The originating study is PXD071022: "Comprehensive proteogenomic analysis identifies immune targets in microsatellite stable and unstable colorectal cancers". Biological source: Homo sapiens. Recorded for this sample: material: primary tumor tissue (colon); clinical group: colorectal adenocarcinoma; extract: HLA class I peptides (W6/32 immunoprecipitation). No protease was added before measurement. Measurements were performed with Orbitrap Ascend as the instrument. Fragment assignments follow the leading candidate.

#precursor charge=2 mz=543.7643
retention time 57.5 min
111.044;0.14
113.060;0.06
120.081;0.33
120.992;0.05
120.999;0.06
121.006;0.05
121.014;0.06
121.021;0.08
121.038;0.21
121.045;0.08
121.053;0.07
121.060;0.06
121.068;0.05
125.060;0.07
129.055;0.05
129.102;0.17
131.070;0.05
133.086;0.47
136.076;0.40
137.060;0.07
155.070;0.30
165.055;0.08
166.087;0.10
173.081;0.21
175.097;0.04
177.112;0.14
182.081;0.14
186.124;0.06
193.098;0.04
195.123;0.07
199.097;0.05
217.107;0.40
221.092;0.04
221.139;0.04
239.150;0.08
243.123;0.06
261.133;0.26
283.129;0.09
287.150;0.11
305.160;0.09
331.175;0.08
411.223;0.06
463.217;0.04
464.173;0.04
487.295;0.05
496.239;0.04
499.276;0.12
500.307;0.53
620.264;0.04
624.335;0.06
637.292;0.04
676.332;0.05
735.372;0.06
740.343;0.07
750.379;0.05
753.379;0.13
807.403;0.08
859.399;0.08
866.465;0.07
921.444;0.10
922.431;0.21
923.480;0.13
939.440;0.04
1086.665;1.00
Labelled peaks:
* 166.09 = y1 +F
* 186.12 = b2 +GK
* 637.29 = b6
* 750.38 = b7 +L
* 807.40 = b8 +G
* 921.44 = b9 +N
* 331.18 = b3-H2O
* 620.26 = b6-NH3
* 120.08 = Imm-F
* 136.08 = Imm-Y
Proposed peptide: GKYSSNLGNF (99%)
Mods: none | Elemental formula: C48H71N13O16 | Theoretical neutral mass: 1085.5142 Da | Precursor error: -0.1 ppm | Intensity explained: 16% | Cleavages seen: 5 of 9 | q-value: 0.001 | Protein: Apoptosis inhibitor 5 (API5, Q9BZZ5) | Residues: 486-495 | Measured neutral mass: 1085.514 Da | Order taken from the database: G1-K2, Y3-N6